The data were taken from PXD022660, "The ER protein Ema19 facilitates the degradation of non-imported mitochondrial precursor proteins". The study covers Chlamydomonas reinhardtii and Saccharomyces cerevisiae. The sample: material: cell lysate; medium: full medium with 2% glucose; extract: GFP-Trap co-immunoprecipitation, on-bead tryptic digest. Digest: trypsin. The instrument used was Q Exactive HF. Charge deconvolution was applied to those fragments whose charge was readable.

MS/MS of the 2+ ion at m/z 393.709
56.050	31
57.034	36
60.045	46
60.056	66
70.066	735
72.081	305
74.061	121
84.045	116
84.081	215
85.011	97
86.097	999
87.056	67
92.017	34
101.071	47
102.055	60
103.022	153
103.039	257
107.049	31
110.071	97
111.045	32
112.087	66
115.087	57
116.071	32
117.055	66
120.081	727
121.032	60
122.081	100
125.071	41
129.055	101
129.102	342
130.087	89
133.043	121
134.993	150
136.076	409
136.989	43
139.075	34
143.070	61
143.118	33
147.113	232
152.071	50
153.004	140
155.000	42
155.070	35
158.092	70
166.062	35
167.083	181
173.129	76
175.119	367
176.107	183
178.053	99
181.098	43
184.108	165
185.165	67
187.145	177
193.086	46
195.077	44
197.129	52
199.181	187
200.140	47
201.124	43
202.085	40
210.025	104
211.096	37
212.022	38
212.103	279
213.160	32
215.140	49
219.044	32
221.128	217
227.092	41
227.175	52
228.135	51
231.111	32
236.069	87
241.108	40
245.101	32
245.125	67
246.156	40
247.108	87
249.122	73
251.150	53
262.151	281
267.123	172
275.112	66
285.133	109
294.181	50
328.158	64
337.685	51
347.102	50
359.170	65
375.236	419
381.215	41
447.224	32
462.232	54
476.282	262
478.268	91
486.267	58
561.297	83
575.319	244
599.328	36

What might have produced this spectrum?
PNPPSFK [high]

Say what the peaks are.
147.113 is y1, 294.181 is y2, 381.215 is y3, 478.268 is y4, 575.319 is y5, 212.103 is b2, 129.102 is y1-H2O, 130.087 is y1-NH3, 195.077 is b2-NH3, 184.108 is a2, 60.045 is imm. S, 70.066 is imm. P, 84.081 is imm. K-NH3, 87.056 is imm. N, 120.081 is imm. F

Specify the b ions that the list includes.
b2.

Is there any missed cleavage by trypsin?
It has none.

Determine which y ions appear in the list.
y1, y2, y3, y4 and y5.

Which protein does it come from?
Phospholipid-transporting ATPase NEO1 (NEO1, P40527, Saccharomyces cerevisiae), residues 2 to 8.